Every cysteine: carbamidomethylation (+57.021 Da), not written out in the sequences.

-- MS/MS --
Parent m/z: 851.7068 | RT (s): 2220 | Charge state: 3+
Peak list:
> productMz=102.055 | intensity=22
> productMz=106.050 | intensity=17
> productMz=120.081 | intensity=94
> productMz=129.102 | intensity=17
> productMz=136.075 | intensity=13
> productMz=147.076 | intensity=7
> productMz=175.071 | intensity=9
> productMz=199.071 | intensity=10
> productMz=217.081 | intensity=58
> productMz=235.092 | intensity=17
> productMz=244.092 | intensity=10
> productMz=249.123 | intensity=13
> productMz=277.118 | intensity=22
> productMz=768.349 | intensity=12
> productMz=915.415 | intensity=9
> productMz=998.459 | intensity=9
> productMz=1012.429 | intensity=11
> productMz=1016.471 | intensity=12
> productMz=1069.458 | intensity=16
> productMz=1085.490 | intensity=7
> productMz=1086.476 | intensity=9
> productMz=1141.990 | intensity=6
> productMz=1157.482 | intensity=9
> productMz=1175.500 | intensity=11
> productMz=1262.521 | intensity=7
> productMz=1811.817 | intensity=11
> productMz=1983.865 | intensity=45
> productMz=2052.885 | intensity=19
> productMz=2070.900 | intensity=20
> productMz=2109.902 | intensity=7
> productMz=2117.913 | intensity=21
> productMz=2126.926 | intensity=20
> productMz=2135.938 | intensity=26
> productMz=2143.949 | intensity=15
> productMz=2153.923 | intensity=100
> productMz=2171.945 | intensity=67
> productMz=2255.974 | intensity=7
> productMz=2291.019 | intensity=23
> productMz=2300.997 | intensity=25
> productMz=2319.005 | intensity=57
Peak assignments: b20-H2O+ (2153.923); immonium F (120.081); b20+ (2171.945); y2-H2O+ (217.081); b21+ (2319.005); b18+ (1983.865); b21-H2O+ (2300.997); a21+ (2291.019); immonium E (102.055); int FE (277.118); b19+ (2070.900); b19-H2O+ (2052.885); y1+ (106.050); y2+ (235.092); a20+ (2143.949); immonium Y (136.075); int FT (249.123); b9+ (1016.471); b7+ (768.349); y10+ (1175.500); b16+ (1811.817); y9+ (1012.429); b3-H2O+ (244.092); b8+ (915.415); y10-H2O+ (1157.482); b20++ (1086.476); b9-H2O+ (998.459); b2+ (175.071); y11+ (1262.521); b10-H2O+ (1085.490); a2+ (147.076)
Interpretation: SSSYSKQFTSSTSYNRGDSTFES
Certainty: confident
Other possibilities: none
Formula: C107H157N29O44 | Calculated mass: 2552.0939 Da | Mass error: +1.8 ppm | Bonds covered: 13 of 22 | Neutral mass: 2552.099 Da | Residues the ladder does not order: S3-Q7, S10-T12, N15-R16, G17-D18

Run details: The sample originates from Homo sapiens. Conditions of this sample: material: jejunum biopsy tissue; extract: peptides, guanidine HCl homogenate, acetonitrile precipitation, HLB solid phase extraction, reduced and alkylated. Which protease was used? None; the peptides were measured undigested. Tandem mass spectra were obtained on Q Exactive.